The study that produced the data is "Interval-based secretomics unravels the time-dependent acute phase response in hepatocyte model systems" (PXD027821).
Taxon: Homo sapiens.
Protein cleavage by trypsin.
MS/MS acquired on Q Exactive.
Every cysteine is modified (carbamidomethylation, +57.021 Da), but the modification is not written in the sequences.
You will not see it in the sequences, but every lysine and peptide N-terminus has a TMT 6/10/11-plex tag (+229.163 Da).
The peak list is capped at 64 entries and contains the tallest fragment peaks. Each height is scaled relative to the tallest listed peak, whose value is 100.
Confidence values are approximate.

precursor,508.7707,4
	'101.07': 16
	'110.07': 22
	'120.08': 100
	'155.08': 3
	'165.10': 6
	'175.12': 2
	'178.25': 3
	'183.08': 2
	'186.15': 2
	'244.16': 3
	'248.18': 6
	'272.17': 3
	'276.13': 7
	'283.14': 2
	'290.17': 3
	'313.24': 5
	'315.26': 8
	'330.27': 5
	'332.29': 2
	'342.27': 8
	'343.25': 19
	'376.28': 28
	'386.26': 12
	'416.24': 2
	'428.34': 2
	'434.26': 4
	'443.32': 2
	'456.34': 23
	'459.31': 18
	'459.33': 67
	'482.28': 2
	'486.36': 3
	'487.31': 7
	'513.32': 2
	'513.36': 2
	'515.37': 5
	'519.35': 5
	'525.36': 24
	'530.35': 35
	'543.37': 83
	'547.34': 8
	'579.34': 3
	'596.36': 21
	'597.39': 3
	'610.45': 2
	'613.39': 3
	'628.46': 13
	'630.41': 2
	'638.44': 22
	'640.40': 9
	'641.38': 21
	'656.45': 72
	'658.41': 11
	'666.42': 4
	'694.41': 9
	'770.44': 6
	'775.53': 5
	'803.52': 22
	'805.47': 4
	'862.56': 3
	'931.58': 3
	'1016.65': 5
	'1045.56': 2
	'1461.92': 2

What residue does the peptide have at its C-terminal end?
That is arginine (R).

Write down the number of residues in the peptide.
15 residues.

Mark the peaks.
y1 175.12
y2 272.17
y5 596.36
b2 434.26
b3 547.34
b4 694.41
b5(2+) 416.24
b7 1045.56
y4-17 482.28
y5-17 579.34
y5-17(2+) 290.17
a3 519.35
a4 666.42
Imm-H 110.07
Imm-F 120.08

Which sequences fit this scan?
FGLFHVDFEDPARPR (very strong)

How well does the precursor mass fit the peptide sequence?
The m/z calculates to 508.7705, so the error is +0.4 ppm.

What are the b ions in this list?
b2, b3, b4, b5 and b7.

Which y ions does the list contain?
y1, y2 and y5.

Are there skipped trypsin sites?
None.